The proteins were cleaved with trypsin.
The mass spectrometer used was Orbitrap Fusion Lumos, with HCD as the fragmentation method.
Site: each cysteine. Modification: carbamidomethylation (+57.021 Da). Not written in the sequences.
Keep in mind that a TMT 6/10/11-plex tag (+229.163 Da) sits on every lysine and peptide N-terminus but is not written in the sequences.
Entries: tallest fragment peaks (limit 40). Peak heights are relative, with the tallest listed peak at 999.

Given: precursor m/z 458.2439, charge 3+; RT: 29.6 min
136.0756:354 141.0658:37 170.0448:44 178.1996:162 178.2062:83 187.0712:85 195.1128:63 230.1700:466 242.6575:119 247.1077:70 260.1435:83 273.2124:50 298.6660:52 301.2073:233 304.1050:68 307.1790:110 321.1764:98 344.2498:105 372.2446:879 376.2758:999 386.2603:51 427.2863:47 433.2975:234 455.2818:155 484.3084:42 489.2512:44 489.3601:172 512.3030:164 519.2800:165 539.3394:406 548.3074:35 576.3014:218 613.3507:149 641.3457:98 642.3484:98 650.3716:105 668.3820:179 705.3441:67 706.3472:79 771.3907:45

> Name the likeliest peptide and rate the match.
AAM(ox)GEEYK
How sure: 99%

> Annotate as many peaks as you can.
y1 at 376.2758; y2 at 539.3394; y3 at 668.3820; b1 at 301.2073; b2 at 372.2446; b3 at 519.2800; b4 at 576.3014; b5 at 705.3441; y3-H2O at 650.3716; b3-CH4SO at 455.2818; b4-CH4SO at 512.3030; b5-CH4SO at 641.3457; a1 at 273.2124; a2 at 344.2498; a4 at 548.3074; int GE at 187.0712; immonium Y at 136.0756; whole tag at 230.1700

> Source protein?
Tryptophan--tRNA ligase, cytoplasmic (Wars1, P32921), residues 56 to 63.

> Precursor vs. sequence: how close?
With a calculated m/z of 458.2443, the error comes to -0.8 ppm.